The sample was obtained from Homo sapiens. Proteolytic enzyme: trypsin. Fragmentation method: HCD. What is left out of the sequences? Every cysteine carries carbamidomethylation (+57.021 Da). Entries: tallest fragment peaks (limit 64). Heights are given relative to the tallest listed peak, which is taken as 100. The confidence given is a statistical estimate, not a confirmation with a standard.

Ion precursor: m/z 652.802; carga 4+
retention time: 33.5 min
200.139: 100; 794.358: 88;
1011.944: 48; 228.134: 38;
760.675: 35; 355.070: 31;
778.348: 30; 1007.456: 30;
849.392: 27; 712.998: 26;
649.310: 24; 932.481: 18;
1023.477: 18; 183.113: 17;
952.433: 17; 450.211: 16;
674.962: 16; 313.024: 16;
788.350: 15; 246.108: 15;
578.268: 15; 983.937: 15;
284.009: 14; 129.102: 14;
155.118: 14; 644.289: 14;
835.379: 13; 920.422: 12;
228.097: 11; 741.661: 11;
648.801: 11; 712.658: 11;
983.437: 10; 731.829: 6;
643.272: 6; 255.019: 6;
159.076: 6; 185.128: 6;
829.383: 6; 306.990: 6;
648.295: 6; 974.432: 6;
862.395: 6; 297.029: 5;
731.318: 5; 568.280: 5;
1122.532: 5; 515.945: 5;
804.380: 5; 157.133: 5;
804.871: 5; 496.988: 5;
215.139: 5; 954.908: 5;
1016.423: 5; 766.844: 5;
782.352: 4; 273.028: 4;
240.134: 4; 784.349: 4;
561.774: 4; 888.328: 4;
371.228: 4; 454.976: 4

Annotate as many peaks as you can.
450.211: y4
578.268: y5 +Q
649.310: y6 +A
778.348: y7 +E
849.392: y8 +A
920.422: y9 +A
1007.456: y10 +S
568.280: y11 2+ +K
804.380: y16 2+
954.908: y19 2+ +GED
983.437: y20 2+ +G
1011.944: y21 2+ +G
674.962: y21 3+
712.658: y22 3+ +L
741.661: y23 3+ +S
760.675: y24 3+ +G
794.358: y25 3+ +T
228.134: b2 +NL
731.318: y15-H2O 2+
974.432: y20-H2O 2+
200.139: a2
648.295: prec-H2O 4+
159.076: int(TG)
215.139: int(LT)
228.097: int(TGS-H2O)
246.108: int(TGS)
712.998: y22 3+ isotope
983.937: y20 2+ isotope

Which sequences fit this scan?
1. NLTGSLGGGEDKGDGDKSAAEAQGMSR 99%

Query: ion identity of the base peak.
The peak at m/z 200.139 comes from a2, that is, the first 2 residues (NL), charge 1+, minus CO.